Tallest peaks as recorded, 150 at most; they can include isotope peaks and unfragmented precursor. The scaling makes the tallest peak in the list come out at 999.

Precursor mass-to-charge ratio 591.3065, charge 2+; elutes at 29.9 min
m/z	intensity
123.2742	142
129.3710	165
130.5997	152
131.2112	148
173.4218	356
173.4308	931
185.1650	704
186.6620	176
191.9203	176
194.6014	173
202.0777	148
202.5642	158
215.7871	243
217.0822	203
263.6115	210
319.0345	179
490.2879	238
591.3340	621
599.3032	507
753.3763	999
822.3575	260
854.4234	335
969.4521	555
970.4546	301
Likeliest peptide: VLDTPGPPEEK (fairly high)
Formula: C52H84N12O19 | Theoretical neutral mass: 1180.5976 Da | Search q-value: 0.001 | Protein: Titin isoform X1 (ttn.2, A0A1S3PNJ9) | Residues: 27586-27596 | Organism: Salmo salar | Measured neutral mass: 1180.598 Da | Stretches of unproven order: V1-L2, P5-G6, P7-K11
Matched peaks:
ion	m/z
y5	599.3032
y7	753.3763
y8	854.4234
y9	969.4521
a2	185.1650
internal DT	217.0822
y9+i	970.4546

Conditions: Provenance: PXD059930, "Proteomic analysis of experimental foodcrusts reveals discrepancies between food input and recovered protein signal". Protein digestion was performed with trypsin. Spectra from Orbitrap Fusion, fragmentation method HCD.